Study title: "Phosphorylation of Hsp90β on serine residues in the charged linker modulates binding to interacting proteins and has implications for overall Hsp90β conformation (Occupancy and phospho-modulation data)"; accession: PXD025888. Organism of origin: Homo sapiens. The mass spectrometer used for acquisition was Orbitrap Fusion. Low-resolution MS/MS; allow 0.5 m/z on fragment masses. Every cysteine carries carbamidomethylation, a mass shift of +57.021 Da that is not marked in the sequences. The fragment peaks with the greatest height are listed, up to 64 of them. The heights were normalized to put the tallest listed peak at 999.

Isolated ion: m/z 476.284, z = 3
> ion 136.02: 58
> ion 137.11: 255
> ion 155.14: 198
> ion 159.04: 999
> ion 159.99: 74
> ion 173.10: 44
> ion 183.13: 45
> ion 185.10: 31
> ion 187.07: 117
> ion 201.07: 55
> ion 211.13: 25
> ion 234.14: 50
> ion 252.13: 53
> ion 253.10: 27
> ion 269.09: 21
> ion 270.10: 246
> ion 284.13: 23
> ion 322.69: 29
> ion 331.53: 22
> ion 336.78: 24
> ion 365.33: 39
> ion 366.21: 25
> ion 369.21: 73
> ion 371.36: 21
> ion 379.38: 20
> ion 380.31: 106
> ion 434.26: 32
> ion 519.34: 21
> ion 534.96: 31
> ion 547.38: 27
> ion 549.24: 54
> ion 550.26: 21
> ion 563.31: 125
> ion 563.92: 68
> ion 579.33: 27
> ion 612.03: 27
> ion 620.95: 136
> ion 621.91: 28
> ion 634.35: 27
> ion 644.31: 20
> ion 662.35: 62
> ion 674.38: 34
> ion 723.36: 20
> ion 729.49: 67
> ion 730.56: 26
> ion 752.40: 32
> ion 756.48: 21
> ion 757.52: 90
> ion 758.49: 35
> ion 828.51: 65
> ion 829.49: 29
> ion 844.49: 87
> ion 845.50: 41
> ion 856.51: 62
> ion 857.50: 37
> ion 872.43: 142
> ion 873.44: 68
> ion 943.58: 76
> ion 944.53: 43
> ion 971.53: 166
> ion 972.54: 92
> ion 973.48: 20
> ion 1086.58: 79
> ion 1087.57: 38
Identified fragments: 155.14 -> y1, 270.10 -> y2, 369.21 -> y3, 185.10 -> y3(2+), 971.53 -> y8, 534.96 -> y9(2+), 563.31 -> y10(2+), 620.95 -> y11(2+), 187.07 -> b2, 137.11 -> y1-H2O, 252.13 -> y2-H2O, 674.38 -> y6-H2O, 284.13 -> b3-H2O, 159.04 -> a2, 972.54 -> y8 iso1
Candidate: SVDGPIR(+10.01)LPIVDK(+8.01), 0.99
Calculated monoisotopic mass: 1425.8310 Da
Bonds covered: 7 of 12
Protein: Eukaryotic peptide chain release factor GTP-binding subunit ERF3A (GSPT1, P15170)